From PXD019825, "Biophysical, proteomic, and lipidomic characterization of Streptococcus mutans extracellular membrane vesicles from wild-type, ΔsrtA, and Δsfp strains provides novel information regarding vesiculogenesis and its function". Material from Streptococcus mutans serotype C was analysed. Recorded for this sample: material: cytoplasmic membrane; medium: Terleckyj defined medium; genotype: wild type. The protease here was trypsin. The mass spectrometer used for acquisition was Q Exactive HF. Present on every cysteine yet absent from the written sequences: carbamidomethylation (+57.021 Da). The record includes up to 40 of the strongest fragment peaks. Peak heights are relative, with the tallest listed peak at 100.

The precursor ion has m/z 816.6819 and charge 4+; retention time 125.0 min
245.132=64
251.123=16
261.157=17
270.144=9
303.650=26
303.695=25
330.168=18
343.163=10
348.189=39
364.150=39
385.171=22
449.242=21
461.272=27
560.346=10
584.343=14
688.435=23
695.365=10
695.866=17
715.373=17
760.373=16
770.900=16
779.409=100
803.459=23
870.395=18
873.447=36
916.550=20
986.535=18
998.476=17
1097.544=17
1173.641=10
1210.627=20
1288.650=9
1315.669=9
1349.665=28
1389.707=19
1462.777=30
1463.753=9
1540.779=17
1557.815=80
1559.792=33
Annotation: 261.16 [y2+ +NK]; 348.19 [y3+ +S]; 461.27 [y4+ +L]; 560.35 [y5+ +V]; 688.44 [y6+ +K]; 803.46 [y7+ +D]; 916.55 [y8+ +L]; 1173.64 [y10+ +EQ]; 1288.65 [y11+ +D]; 1389.71 [y12+ +T]; 695.37 [y12++]; 1557.82 [y14+ +PA]; 779.41 [y14++]; 245.13 [b2+ +LM]; 1540.78 [y14-NH3+]; 770.90 [y14-NH3++]; 873.45 [b8-H2O+]; 270.14 [internal PAT]; 330.17 [internal TDI]; 343.16 [internal NVE]; 364.15 [internal FTD]; 385.17 [internal PATD]
Sequences that fit:
#1 LMFTDILGTMKNVEIPATDEQLDKVLSNK 90%
Calculated mass: 3262.6829 Da | Matched intensity: 64% | Bond coverage: 12 of 28 | From protein: Glutamine synthetase (glnA, A0AAX1K149) | Position in protein: 22-50 | Order taken from the database: L1-M2, F3-I15, P16-A17, E20-Q21, N28-K29